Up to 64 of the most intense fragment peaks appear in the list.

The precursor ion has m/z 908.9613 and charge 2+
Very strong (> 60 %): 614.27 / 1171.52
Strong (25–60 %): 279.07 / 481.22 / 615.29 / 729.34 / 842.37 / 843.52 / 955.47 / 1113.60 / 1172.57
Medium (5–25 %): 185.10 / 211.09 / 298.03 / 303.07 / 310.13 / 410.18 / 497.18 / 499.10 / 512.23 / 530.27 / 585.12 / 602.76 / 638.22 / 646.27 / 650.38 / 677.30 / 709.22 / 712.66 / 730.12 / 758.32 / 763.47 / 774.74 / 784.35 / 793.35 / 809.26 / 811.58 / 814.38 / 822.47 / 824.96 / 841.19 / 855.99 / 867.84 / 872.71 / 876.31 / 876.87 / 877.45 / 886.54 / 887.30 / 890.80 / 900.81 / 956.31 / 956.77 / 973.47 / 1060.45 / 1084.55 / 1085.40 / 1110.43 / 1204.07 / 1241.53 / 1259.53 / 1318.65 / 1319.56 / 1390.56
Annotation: y(2) +QR = 303.07; y(5) +PVD = 614.27; y(6) +D = 729.34; y(7) +I = 842.37; y(8) +L = 955.47; y(9) +E = 1084.55; y(10) +S = 1171.52; y(11) +F = 1318.65; b(5) = 499.10; b(6) +F = 646.27; b(4)-H2O = 410.18; b(5)-H2O = 481.22; y(5) isotope = 615.29; y(8) isotope = 956.31; y(10) isotope = 1172.57
Possible sequences:
* ELANAFSELIDPVDQR, 99%
Theoretical neutral mass: 1815.9003 Da
Precursor mass error: +4.3 ppm
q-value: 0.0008
Precursor neutral mass: 1815.908 Da

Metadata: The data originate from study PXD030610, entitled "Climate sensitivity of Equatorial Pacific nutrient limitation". Sample conditions: organism: marine plankton community; material: filtered near-surface seawater particles. Proteins were cut into peptides with trypsin. The measurements were made on Orbitrap Fusion. Expect fragment mass errors of up to 0.5 m/z.